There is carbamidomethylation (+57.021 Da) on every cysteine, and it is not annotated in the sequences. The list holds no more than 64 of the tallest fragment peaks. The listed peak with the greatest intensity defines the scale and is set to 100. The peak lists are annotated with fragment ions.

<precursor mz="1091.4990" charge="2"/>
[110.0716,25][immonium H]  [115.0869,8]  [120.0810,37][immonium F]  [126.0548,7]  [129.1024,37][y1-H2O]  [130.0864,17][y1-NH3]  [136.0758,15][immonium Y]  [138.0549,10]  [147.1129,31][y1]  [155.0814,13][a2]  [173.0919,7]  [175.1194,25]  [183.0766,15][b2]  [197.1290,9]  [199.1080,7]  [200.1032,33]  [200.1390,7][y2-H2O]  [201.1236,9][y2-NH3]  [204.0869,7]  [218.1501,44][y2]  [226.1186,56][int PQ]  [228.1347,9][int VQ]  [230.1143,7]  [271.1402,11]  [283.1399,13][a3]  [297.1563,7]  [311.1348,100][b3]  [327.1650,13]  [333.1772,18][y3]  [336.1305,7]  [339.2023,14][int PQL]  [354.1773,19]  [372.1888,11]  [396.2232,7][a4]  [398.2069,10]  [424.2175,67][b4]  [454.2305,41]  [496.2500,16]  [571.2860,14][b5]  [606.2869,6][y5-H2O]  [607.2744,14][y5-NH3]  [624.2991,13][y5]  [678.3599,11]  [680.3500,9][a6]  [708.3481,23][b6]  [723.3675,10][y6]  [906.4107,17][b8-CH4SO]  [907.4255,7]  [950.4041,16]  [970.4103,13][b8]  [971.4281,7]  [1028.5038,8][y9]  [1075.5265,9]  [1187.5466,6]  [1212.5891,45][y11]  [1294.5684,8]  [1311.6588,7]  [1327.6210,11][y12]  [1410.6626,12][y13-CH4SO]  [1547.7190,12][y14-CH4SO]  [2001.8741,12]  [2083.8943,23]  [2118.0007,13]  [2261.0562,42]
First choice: (+27.99)-GPQLFHM(+15.99)DPSGTFVQYDAK (prob. 0.90)
Modifications: formylation on the N-terminus and oxidation on M7
Calculated monoisotopic mass: 2180.9837 Da
Precursor error: -0.1 ppm
Explained intensity: 64%
Backbone bonds with an ion: 13 of 18
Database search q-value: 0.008
Precursor neutral mass: 2180.983 Da

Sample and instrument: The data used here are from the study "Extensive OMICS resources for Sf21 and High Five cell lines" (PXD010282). Species in the dataset: Spodoptera frugiperda and Trichoplusia ni. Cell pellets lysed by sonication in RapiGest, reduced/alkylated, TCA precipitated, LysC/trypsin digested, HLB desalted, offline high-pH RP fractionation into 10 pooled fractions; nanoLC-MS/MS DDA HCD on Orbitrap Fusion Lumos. Conditions of this sample: strain: Sf21; material: cells; extract: tryptic peptides, high pH reversed-phase prefractionated; method: MaxQuant Andromeda peak list, HCD FTMS. Proteins were cut into peptides with trypsin. These are deconvoluted peaks, so an ion of higher charge, the precursor included, can appear at its 1+ m/z.